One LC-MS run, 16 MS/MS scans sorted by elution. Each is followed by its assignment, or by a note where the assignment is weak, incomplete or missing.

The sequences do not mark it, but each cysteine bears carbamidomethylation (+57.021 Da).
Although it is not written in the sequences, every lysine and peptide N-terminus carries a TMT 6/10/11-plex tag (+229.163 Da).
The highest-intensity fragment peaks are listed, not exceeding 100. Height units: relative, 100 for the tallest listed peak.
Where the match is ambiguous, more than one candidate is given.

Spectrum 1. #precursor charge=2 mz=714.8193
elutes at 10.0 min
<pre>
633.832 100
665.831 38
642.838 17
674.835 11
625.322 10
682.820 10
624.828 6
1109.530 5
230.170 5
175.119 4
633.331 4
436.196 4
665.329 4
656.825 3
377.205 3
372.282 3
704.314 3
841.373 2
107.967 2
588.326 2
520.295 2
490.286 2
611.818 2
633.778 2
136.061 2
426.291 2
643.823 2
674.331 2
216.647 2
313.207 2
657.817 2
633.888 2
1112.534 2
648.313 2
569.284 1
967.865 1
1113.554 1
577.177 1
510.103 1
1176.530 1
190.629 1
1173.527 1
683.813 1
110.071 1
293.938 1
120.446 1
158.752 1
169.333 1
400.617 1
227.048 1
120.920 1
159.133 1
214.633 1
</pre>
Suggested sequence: M(+15.99)IHGQT(+79.97)CTR 95%
Modifications: oxidation on M1 and phosphorylation on T6 | Elemental formula: C51[13C]4H95N17[15N]O20PS2 | Source protein: PTS system, fructose(Mannose)-specific IIB (CA_C1458, Q97J28) | Residues: 12-20
Fragment annotation: immonium H = 110.071, y1 = 175.119, cleaved tag = 230.170, b1 = 377.205, b2-CH4SO = 426.291, y3 = 436.196, b2 = 490.286, parent-H3PO4(2+) = 665.831, parent-CH4SO(2+) = 682.820, y6-H3PO4 = 704.314, y7-H3PO4 = 841.373

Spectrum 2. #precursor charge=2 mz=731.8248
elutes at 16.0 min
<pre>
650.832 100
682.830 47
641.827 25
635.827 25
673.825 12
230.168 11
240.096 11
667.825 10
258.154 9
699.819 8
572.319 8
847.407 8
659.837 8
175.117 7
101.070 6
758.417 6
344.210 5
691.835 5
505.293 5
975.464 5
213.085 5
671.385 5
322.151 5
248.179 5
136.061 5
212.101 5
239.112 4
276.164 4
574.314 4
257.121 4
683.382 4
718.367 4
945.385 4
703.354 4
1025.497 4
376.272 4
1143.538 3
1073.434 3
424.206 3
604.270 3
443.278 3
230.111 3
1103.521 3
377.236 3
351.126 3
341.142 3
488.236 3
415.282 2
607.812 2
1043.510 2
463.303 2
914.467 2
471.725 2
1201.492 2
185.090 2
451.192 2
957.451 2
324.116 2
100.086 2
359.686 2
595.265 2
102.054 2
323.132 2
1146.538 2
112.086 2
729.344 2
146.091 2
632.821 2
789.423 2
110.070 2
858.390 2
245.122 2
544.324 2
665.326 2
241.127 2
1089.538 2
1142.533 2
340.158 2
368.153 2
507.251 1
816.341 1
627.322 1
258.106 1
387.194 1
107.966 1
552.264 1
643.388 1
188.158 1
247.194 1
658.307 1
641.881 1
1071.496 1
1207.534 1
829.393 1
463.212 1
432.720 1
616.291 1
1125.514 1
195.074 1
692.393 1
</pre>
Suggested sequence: NVEVSS(+79.97)SEM(+15.99)R 55%; NVEVSSS(+79.97)EM(+15.99)R 40%; NVEVS(+79.97)SSEM(+15.99)R 5%
Localization is not certain.
Source protein: Cell shape-determining protein MreB (mreV, Q97F83) | Residues: 239-248
Fragment annotation (first sequence): immonium E = 102.054, immonium R-NH3 = 112.086, y1 = 175.117, cleaved tag = 230.168, y2-CH4SO = 258.154, y2 = 322.151, b1 = 344.210, y3-CH4SO = 387.194, a2 = 415.282, b2 = 443.278, y3 = 451.192, a3 = 544.324, b3 = 572.319, a4 = 643.388, b4 = 671.385, parent-H3PO4(2+) = 682.830, parent-CH4SO(2+) = 699.819, b5 = 758.417, b7-H3PO4 = 914.467, b8-H3PO4 = 1043.510

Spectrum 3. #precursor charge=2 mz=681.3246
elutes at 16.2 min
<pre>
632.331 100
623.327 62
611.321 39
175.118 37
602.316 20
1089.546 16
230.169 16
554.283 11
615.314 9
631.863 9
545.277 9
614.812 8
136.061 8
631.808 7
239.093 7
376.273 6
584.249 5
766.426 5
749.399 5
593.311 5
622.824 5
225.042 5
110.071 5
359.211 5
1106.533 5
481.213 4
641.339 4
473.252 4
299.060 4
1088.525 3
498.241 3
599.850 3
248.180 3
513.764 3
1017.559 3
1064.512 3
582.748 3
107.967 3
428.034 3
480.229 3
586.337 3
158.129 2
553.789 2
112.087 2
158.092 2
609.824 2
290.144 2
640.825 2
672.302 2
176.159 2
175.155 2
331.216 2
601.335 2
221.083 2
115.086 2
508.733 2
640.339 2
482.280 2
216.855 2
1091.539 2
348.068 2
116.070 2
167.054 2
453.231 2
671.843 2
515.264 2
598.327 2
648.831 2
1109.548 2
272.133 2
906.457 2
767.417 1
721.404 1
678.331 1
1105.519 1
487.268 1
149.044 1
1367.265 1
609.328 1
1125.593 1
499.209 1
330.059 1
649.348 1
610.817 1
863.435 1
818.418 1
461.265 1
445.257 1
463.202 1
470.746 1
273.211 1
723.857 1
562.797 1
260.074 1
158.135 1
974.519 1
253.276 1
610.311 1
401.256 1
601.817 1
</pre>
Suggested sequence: ENLYS(+79.97)RDR 99%
Modifications: phosphorylation on S5 | Elemental formula: C51[13C]4H90N16[15N]O21P | Source protein: ATP phosphoribosyltransferase regulatory subunit (hisZ, Q97KI4) | Residues: 332-339
Fragment annotation: immonium R-NH3 = 112.087, y1-NH3 = 158.092, y1 = 175.118, cleaved tag = 230.169, y2-H2O = 272.133, y2 = 290.144, a1 = 331.216, b1 = 359.211, a2 = 445.257, y7-H3PO4(2+) = 453.231, b2 = 473.252, y4-H3PO4 = 515.264, b7-H3PO4(2+) = 545.277, b3 = 586.337, parent-H3PO4(2+) = 632.331, y5-H3PO4 = 678.331, a4 = 721.404, b4 = 749.399, b5-H3PO4 = 818.418, b6-H3PO4 = 974.519, b7-H3PO4 = 1089.546

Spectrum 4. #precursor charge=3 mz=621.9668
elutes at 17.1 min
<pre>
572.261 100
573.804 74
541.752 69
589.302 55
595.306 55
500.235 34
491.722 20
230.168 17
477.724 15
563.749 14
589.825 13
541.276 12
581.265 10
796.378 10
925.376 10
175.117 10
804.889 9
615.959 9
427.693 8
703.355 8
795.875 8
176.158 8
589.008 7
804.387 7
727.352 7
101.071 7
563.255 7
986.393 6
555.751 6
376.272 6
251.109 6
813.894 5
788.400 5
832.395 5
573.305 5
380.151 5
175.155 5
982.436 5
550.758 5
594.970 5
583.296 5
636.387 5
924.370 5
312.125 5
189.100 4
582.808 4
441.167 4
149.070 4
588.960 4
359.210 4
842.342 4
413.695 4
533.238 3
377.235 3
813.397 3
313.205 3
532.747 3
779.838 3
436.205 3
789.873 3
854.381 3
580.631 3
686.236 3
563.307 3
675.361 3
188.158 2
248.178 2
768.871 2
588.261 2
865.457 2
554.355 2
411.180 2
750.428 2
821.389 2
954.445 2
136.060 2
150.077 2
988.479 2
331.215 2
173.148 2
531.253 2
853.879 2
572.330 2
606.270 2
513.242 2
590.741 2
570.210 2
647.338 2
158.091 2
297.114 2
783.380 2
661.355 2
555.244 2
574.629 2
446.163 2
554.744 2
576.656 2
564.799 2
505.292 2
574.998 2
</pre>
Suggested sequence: T(+79.97)CDKCGGTGTIR 90%
Modifications: phosphorylation on T1 | Elemental formula: C66[13C]8H129N20[15N]2O27PS2 | Source protein: Chaperone protein DnaJ (dnaJ, P30725) | Residues: 166-177
Fragment annotation: y1-NH3 = 158.091, y1 = 175.117, cleaved tag = 230.168, b1 = 411.180, b4-H2O(2+) = 513.242, b3-H3PO4 = 588.261, parent-H3PO4(3+) = 589.302, y9(2+) = 589.825, parent-H2O(3+) = 615.959, y10(2+) = 647.338, y7 = 661.355, b3 = 686.236, y11(2+) = 727.352, b10-H2O(2+) = 779.838, y8 = 821.389

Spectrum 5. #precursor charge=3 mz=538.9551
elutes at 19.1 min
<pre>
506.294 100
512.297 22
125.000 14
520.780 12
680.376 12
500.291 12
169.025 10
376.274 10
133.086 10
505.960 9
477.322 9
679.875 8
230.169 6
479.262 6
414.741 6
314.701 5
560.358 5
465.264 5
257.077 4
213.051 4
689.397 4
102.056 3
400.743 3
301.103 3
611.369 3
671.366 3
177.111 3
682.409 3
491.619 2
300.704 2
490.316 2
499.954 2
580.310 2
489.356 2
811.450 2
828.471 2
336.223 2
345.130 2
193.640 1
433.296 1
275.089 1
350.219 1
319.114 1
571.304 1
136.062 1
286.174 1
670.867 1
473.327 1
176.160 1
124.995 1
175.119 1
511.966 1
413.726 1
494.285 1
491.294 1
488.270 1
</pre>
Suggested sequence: RLEAEET(+79.97)TK 99%
Modifications: phosphorylation on T7 | Elemental formula: C60[13C]8H118N15[15N]2O25P | Source protein: Co-chaperonin GroES (groES, P30719) | Residues: 14-22
Fragment annotation: immonium E = 102.056, b1(2+) = 193.640, cleaved tag = 230.169, b3(2+) = 314.701, b4(2+) = 350.219, y1 = 376.274, b5(2+) = 414.741, y2 = 477.322, b6(2+) = 479.262, parent-H3PO4(3+) = 506.294, b7-H3PO4(2+) = 520.780, y3-H3PO4 = 560.358, b8-H3PO4(2+) = 571.304, b3-NH3 = 611.369, b4-NH3 = 682.409, y4-H3PO4 = 689.397, b5-NH3 = 811.450, b5 = 828.471

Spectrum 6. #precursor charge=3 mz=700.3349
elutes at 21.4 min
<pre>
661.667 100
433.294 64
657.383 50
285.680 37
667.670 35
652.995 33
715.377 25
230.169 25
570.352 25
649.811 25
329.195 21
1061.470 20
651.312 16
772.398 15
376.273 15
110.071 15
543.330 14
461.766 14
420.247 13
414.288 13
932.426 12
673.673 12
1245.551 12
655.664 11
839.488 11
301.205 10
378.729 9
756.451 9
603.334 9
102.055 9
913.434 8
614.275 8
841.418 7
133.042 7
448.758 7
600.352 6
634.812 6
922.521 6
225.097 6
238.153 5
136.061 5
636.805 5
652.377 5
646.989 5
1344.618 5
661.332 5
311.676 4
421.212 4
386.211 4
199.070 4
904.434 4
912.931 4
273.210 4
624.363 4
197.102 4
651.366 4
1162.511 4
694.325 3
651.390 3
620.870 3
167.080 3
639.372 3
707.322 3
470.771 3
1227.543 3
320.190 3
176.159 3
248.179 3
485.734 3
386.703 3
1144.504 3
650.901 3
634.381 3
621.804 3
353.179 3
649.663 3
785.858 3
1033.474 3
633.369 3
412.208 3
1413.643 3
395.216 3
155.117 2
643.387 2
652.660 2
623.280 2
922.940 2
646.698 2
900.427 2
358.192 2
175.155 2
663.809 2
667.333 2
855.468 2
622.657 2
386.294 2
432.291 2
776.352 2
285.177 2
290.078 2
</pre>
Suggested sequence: AIEGDGCETT(+79.97)VSHGK 98%
Modifications: phosphorylation on T10 | Elemental formula: C78[13C]8H142N21[15N]2O33PS | Source protein: DAHP synthase related protein (CA_C0892, Q97KM5) | Residues: 20-34
Fragment annotation: immonium E = 102.055, immonium H = 110.071, immonium C(cam) = 133.042, int SH-CO = 197.102, int SH = 225.097, cleaved tag = 230.169, a1 = 273.210, y3(2+) = 285.680, int CE = 290.078, b1 = 301.205, y4-H2O(2+) = 320.190, y4(2+) = 329.195, y1 = 376.273, y5(2+) = 378.729, a2 = 386.294, b2 = 414.288, y6-H3PO4(2+) = 420.247, y2 = 433.294, y7-H3PO4(2+) = 470.771, b3 = 543.330, y3 = 570.352, b4 = 600.352, y4-H2O = 639.372, y4 = 657.383, parent-H3PO4(3+) = 667.670, parent-H2O(3+) = 694.325, b5 = 715.377, y5 = 756.451, b6 = 772.398, y6-H3PO4 = 839.488, a7 = 904.434, b7 = 932.426, a8 = 1033.474, b8 = 1061.470, b9-H2O = 1144.504, b9 = 1162.511, b10-H3PO4 = 1245.551, b11-H3PO4 = 1344.618

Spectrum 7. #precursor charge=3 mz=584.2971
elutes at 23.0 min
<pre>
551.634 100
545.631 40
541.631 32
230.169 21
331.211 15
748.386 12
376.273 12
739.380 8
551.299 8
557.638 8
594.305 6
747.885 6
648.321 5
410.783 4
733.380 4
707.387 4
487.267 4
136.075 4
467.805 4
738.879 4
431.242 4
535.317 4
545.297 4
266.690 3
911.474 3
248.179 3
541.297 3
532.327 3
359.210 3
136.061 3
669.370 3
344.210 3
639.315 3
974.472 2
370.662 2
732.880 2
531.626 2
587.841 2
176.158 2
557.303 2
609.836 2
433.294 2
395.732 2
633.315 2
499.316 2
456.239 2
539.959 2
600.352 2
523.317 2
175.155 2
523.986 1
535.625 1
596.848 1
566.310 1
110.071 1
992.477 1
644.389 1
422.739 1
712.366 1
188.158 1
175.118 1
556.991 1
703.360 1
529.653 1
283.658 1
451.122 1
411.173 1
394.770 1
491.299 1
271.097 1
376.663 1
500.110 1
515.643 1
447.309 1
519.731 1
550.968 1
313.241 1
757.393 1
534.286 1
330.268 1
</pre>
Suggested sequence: NSYLS(+79.97)SEERK 55%; NSYLSS(+79.97)EERK 40%
Localization is not certain.
Source protein: Pantothenate synthetase (panC, Q97F38) | Residues: 188-197
Fragment annotation (first sequence): immonium Y = 136.075, cleaved tag = 230.169, y2(2+) = 266.690, y3(2+) = 331.211, b1 = 344.210, y1 = 376.273, y4(2+) = 395.732, b2 = 431.242, parent-H3PO4(3+) = 551.634, a3 = 566.310, b3 = 594.305, b9-H3PO4(2+) = 639.315, y3-NH3 = 644.389, b4 = 707.387, b7-H3PO4 = 992.477

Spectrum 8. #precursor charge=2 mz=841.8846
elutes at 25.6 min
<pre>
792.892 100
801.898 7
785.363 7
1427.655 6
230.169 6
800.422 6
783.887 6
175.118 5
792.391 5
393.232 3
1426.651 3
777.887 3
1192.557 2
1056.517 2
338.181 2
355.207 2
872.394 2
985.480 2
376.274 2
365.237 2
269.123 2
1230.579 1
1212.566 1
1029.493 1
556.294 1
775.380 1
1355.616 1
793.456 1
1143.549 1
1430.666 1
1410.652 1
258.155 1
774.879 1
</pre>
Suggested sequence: YYNDSIASSPT(+79.97)R 95%
Modifications: phosphorylation on T11 | Elemental formula: C67[13C]4H109N17[15N]O27P | Source protein: UDP-N-acetylmuramoylalanine--D-glutamate ligase (murD, Q97EB9) | Residues: 332-343
Fragment annotation: y1 = 175.118, cleaved tag = 230.169, y2-H3PO4 = 258.155, y3-H3PO4 = 355.207, a1 = 365.237, b1 = 393.232, b2 = 556.294, b4 = 785.363, parent-H3PO4(2+) = 792.892, y8-H3PO4 = 800.422, b5 = 872.394, b6 = 985.480, y10-H3PO4 = 1029.493, b7 = 1056.517, b8 = 1143.549, y11-H3PO4 = 1192.557, b9-H2O = 1212.566, b9 = 1230.579

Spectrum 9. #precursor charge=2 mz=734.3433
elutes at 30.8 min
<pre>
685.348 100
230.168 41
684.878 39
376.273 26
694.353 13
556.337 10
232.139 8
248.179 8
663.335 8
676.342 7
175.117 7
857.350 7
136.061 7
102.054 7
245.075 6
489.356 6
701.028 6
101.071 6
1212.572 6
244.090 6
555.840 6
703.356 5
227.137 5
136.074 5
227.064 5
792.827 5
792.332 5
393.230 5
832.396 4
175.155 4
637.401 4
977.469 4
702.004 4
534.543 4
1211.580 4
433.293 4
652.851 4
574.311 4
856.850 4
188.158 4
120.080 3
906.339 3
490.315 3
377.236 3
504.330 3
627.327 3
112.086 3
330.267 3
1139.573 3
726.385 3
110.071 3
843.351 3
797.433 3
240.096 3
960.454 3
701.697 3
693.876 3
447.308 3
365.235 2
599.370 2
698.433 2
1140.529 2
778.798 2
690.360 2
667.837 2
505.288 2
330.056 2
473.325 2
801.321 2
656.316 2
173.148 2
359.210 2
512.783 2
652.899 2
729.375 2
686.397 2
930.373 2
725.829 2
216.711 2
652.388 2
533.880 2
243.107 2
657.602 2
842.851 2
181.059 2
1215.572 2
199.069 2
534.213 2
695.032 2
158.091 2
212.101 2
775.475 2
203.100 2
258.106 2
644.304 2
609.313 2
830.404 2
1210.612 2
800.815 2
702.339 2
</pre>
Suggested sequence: YFSVAS(+79.97)GGGTGR 95%; YFSVASGGGT(+79.97)GR 5%
Localization is not certain.
Modifications: phosphorylation on S6 | Elemental formula: C58[13C]4H96N16[15N]O22P | Source protein: GGGtGRT protein (CA_C2564, Q97G10) | Residues: 253-264
Fragment annotation (first sequence): immonium R-NH3 = 112.086, immonium F = 120.080, immonium Y = 136.074, y1-NH3 = 158.091, y1 = 175.117, cleaved tag = 230.168, y2 = 232.139, a1 = 365.235, b1 = 393.230, b3-H2O = 609.313, b3 = 627.327, y8-H3PO4 = 644.304, parent-H3PO4(2+) = 685.348, parent-NH3(2+) = 725.829, b5 = 797.433, y10-H3PO4 = 830.404, y11-H3PO4 = 977.469

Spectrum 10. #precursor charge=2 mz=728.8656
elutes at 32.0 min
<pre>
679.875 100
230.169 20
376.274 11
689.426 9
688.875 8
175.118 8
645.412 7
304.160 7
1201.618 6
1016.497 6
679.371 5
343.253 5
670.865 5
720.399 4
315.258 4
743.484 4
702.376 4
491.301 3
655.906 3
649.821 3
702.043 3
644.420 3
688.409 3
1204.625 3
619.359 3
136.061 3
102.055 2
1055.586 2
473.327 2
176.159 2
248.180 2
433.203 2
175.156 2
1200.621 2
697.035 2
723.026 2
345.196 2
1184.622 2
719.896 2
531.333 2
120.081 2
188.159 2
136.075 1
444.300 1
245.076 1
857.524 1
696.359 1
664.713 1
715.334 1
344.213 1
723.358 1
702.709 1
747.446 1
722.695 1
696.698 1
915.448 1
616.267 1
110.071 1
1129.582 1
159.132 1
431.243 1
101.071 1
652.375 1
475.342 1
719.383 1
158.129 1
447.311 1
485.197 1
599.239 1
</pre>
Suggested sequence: ITSIVNS(+79.97)EER 99%
Modifications: phosphorylation on S7 | Elemental formula: C55[13C]4H103N15[15N]O24P | Source protein: Flagellar switch protein FliY, contains CheC-like domain (fliY, Q97H00) | Residues: 398-407
Fragment annotation: immonium E = 102.055, y1 = 175.118, cleaved tag = 230.169, y2 = 304.160, a1 = 315.258, b1 = 343.253, y3 = 433.203, b2 = 444.300, b3 = 531.333, y5-H3PO4 = 616.267, b4 = 644.420, parent-H3PO4(2+) = 679.875, y6-H3PO4 = 715.334, b5 = 743.484, b6 = 857.524, y8-H3PO4 = 915.448, y9-H3PO4 = 1016.497, b8-H3PO4 = 1055.586, b9-H3PO4 = 1184.622

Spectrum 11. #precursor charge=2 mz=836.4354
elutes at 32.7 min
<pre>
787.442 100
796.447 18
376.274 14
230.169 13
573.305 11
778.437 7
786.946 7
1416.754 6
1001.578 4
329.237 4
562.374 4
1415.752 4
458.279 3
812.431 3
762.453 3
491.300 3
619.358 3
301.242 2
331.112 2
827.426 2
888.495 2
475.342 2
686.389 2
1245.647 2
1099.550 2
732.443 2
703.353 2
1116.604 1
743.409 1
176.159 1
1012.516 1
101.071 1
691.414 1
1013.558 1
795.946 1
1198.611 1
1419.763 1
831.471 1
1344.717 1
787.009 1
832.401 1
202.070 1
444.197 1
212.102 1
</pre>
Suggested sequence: VEDLGS(+79.97)AESVK 99%
Modifications: phosphorylation on S6 | Elemental formula: C63[13C]8H121N14[15N]2O27P | Source protein: Chaperonin GroEL (groEL, P30717) | Residues: 312-322
Fragment annotation: cleaved tag = 230.169, a1 = 301.242, b1 = 329.237, y1 = 376.274, b2 = 458.279, y2 = 475.342, y3 = 562.374, b3 = 573.305, b4 = 686.389, y4 = 691.414, b5 = 743.409, y5 = 762.453, parent-H3PO4(2+) = 787.442, b6-H3PO4 = 812.431, parent-H2O(2+) = 827.426, y6-H3PO4 = 831.471, y7-H3PO4 = 888.495, y8-H3PO4 = 1001.578, b8-H3PO4 = 1012.516, y8 = 1099.550, y9-H3PO4 = 1116.604, b10-H3PO4 = 1198.611, y10-H3PO4 = 1245.647

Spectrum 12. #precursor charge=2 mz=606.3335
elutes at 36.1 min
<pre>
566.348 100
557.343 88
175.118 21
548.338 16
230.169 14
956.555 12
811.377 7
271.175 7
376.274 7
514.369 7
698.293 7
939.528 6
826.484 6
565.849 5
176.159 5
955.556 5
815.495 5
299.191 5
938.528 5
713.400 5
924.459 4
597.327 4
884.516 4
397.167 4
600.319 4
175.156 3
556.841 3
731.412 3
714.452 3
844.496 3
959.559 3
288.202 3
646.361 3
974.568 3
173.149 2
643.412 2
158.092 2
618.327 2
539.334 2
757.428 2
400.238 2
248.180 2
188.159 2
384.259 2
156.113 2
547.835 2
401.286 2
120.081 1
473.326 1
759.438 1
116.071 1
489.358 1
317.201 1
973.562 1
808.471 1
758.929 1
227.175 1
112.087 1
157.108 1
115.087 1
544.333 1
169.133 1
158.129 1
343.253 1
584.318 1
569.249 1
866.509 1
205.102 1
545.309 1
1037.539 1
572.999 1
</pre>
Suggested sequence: S(+79.97)TAELIIR 98%
Modifications: phosphorylation on S1 | Elemental formula: C47[13C]4H92N12[15N]O18P | Source protein: Possible transcriptional regulator, containing DNA-binding domain of xre family (CA_C3695, Q97CZ4) | Residues: 48-55
Fragment annotation: immonium R-NH3 = 112.087, y1-H2O = 157.108, y1-NH3 = 158.092, y1 = 175.118, int LI = 227.175, cleaved tag = 230.169, y2-NH3 = 271.175, y2 = 288.202, y3-NH3 = 384.259, b1 = 397.167, b2-H3PO4 = 400.238, y3 = 401.286, y4 = 514.369, parent-H3PO4(2+) = 557.343, b3 = 569.249, parent-H2O(2+) = 597.327, b4-H3PO4 = 600.319, y5 = 643.412, b4 = 698.293, b5-H3PO4 = 713.400, y6 = 714.452, b5 = 811.377, y7 = 815.495, b6-H3PO4 = 826.484, b6 = 924.459, b7 = 1037.539

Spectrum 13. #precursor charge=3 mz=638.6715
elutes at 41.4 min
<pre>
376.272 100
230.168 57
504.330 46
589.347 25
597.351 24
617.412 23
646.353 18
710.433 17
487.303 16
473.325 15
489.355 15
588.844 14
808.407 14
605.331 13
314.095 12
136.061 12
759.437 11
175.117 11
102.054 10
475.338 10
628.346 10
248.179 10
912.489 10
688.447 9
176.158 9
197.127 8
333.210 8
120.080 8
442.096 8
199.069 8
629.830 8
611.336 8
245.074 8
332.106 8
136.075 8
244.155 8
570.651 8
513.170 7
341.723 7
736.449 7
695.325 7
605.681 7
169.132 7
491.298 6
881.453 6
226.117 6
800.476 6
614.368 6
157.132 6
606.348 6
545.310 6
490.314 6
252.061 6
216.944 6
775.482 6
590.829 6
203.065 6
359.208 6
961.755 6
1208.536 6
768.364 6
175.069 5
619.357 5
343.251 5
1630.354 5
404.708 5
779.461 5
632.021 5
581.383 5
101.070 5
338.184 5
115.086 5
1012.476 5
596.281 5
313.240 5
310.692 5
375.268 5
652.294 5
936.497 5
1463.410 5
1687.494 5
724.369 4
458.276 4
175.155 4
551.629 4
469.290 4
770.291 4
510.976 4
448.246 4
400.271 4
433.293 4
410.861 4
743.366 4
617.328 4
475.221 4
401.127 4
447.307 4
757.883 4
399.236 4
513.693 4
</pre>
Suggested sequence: GLS(+79.97)QISDESALQK 99%
Modifications: phosphorylation on S3 | Elemental formula: C73[13C]8H139N18[15N]2O30P | Source protein: Aspartyl/glutamyl-tRNA(Asn/Gln) amidotransferase subunit B 2 (gatB2, Q97EX9) | Residues: 412-424
Fragment annotation: immonium Q = 101.070, immonium E = 102.054, cleaved tag = 230.168, y2-NH3(2+) = 244.155, int SDE-H2O = 314.095, int SDE = 332.106, y1 = 376.272, b2 = 400.271, b3-H3PO4 = 469.290, y2-NH3 = 487.303, y2 = 504.330, b4-H3PO4 = 597.351, y3 = 617.412, y4 = 688.447, b4 = 695.325, b5-H3PO4 = 710.433, y5 = 775.482, b5 = 808.407, b7-H3PO4 = 912.489, b9-H2O = 1208.536

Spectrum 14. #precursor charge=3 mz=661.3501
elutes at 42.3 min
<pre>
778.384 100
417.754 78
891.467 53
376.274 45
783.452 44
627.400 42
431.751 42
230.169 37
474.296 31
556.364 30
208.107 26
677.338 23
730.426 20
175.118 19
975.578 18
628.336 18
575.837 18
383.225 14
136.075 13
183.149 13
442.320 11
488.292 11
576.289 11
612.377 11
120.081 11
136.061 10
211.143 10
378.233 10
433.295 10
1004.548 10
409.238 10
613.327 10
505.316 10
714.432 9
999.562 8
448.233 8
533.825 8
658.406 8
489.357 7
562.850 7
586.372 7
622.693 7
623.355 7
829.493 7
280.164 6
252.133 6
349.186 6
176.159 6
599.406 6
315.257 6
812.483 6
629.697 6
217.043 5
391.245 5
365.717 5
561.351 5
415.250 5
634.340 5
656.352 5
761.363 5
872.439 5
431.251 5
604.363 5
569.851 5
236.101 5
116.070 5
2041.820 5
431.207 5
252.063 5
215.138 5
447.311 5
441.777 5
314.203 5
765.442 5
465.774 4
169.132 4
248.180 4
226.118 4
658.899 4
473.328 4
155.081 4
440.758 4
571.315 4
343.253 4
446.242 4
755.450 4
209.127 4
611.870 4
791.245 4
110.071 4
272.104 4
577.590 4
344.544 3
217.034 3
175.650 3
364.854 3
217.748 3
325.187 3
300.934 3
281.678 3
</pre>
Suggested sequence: IVNASS(+79.97)PLITTQCIR 98%
Modifications: phosphorylation on S6 | Elemental formula: C79[13C]4H146N22[15N]O28PS | Source protein: Aspartate-semialdehyde dehydrogenase (asd, Q97N16) | Residues: 229-243
Fragment annotation: y1 = 175.118, cleaved tag = 230.169, a1 = 315.257, b1 = 343.253, y3-NH3 = 431.207, b2 = 442.320, y7(2+) = 446.242, y3 = 448.233, b3 = 556.364, y4 = 576.289, a4 = 599.406, b4 = 627.400, y5 = 677.338, b5 = 714.432, y6-NH3 = 761.363, y6 = 778.384, b6-H3PO4 = 783.452, y7 = 891.467, y8 = 1004.548

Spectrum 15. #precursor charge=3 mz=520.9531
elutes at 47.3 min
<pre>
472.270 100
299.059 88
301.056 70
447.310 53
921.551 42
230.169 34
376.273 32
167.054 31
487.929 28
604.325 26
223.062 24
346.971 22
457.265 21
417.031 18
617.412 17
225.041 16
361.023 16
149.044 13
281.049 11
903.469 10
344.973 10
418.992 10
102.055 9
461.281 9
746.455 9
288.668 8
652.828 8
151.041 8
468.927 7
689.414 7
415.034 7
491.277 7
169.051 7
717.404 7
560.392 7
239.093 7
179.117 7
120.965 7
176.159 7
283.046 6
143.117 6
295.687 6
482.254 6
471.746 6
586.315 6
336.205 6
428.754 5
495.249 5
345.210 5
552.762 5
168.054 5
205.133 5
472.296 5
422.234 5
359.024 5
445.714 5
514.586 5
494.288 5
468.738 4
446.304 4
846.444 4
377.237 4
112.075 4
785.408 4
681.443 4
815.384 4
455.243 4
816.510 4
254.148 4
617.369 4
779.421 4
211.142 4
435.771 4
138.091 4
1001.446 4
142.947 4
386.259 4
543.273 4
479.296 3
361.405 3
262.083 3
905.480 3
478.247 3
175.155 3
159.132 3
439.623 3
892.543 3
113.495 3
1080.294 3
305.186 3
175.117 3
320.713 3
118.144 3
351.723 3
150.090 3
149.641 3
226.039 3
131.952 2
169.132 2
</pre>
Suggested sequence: FGST(+79.97)IEGLAK 60%; FGS(+79.97)TIEGLAK 40%
Localization is not certain.
Source protein: Acetyl-CoA acetyltransferase (thlA, P45359) | Residues: 221-230
Fragment annotation (first sequence): immonium E = 102.055, cleaved tag = 230.169, y1 = 376.273, b1 = 377.237, y2 = 447.310, y3 = 560.392, b4-H3PO4 = 604.325, y4 = 617.412, b5-H3PO4 = 717.404, y5 = 746.455, b5 = 815.384, b6-H3PO4 = 846.444, b7-H3PO4 = 903.469, b7 = 1001.446

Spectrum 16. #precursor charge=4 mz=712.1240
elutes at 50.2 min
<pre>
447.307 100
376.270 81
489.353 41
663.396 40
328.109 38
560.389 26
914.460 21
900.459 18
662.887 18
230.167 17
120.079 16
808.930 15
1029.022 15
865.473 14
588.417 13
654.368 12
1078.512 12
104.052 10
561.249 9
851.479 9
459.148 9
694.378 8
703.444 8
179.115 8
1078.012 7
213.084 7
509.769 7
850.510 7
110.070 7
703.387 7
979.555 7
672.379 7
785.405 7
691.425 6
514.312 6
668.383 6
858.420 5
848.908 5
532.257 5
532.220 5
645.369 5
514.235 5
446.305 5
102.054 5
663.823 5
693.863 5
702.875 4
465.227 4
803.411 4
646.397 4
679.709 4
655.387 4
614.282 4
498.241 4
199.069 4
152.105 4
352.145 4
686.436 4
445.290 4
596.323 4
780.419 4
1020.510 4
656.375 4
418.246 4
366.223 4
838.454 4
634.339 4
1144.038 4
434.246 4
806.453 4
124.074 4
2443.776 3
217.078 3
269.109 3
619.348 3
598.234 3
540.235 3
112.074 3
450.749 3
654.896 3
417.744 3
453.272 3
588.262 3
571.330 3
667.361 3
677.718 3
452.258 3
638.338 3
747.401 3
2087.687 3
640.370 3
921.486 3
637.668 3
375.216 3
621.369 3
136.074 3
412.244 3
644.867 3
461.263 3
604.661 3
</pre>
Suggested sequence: NAVGTMPLVLHGGT(+79.97)GIPDDMIAK 99%
Modifications: phosphorylation on T14 | Elemental formula: C116[13C]8H208N29[15N]2O38PS2 | Source protein: Fructose-bisphosphate aldolase (CA_C0827, Q97KT9) | Residues: 197-219
Fragment annotation: immonium M = 104.052, immonium H = 110.070, int PD = 213.084, cleaved tag = 230.167, int PDD = 328.109, y1 = 376.270, y2 = 447.307, int PDDM = 459.148, y7(2+) = 509.769, b3 = 514.312, y3 = 560.389, b4 = 571.330, b5-H2O = 654.368, b5 = 672.379, y4 = 691.425, b14-H3PO4(2+) = 780.419, b6-H2O = 785.405, b6 = 803.411, y5 = 806.453, b15-H3PO4(2+) = 808.930, b15-H2O(2+) = 848.908, b16-H3PO4(2+) = 865.473, b16(2+) = 914.460, y6 = 921.486, b19-H3PO4(2+) = 1029.022, b19(2+) = 1078.012, b19(2+)+i = 1078.512

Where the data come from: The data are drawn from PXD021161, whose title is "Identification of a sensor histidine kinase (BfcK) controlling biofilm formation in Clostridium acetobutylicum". The analysed material came from Clostridium acetobutylicum. Phosphoproteomic comparison of Clostridium acetobutylicum strains, including a histidine kinase (bfcK) disruptant that loses biofilm formation, grown in P2 medium. Cells were sampled at 12 h (exponential) and 36 h (solventogenesis) and analysed by TMT-labelled proteomics and phosphoproteomics. Enzyme used for proteolysis: trypsin. Peptides were fragmented with HCD and the spectra were recorded on Q Exactive.